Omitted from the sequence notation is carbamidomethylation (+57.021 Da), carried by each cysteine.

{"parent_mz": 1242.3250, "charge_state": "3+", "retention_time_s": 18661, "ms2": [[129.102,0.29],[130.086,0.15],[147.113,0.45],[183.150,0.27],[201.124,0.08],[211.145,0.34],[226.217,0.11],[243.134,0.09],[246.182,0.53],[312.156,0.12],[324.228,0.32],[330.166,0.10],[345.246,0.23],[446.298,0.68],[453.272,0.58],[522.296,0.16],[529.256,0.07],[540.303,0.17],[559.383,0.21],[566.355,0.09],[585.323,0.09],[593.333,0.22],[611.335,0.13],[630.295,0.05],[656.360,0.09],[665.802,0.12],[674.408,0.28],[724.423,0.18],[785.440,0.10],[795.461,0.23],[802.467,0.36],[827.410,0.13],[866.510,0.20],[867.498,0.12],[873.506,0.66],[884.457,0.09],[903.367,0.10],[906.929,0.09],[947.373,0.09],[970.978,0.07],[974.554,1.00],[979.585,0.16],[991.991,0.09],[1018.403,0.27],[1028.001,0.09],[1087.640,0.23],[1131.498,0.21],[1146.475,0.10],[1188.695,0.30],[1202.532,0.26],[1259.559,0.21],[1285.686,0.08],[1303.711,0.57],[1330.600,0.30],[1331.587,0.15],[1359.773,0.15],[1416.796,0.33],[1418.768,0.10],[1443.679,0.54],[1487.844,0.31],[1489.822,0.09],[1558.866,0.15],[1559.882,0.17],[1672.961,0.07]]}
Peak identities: 129.102 y1-H2O; 130.086 y1-NH3; 147.113 y1; 183.150 internal LP-CO; 201.124 internal TV; 211.145 internal LP; 243.134 internal LE; 246.182 y2; 312.156 internal LES-H2O; 324.228 internal LPI; 330.166 internal LES; 345.246 y3; 446.298 y4; 453.272 internal PILE; 540.303 internal PILES; 559.383 y5; 665.802 b13²⁺; 674.408 y6; 785.440 y7-NH3; 802.467 y7; 827.410 b16²⁺; 873.506 y8; 974.554 y9; 991.991 b19²⁺; 1087.640 y10; 1131.498 b10; 1188.695 y11; 1202.532 b11; 1259.559 b12; 1303.711 y12; 1330.600 b13; 1416.796 y13; 1443.679 b14; 1487.844 y14; 1558.866 y15; 1559.882 y15 13C
Proposed peptide: AIKDECDADLAGALPILESALAALDTLTAQDITVVK [99%]
Modified residues: only the fixed ones | Chemical formula: C162H274N40O57S | Monoisotopic mass: 3723.9492 Da | Mass error: +1.1 ppm | Intensity explained: 76% | Bonds covered: 22 of 35 | Protein: Dynein axonemal heavy chain 7 (DNAH7, Q8WXX0) | Organism: Homo sapiens | Neutral mass: 3723.953 Da

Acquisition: Material from Homo sapiens was analysed. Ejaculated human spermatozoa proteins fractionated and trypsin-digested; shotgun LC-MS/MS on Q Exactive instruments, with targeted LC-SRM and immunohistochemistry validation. Experimental condition: material: ejaculated spermatozoa. enzyme=trypsin. Note that fragmentation was by HCD.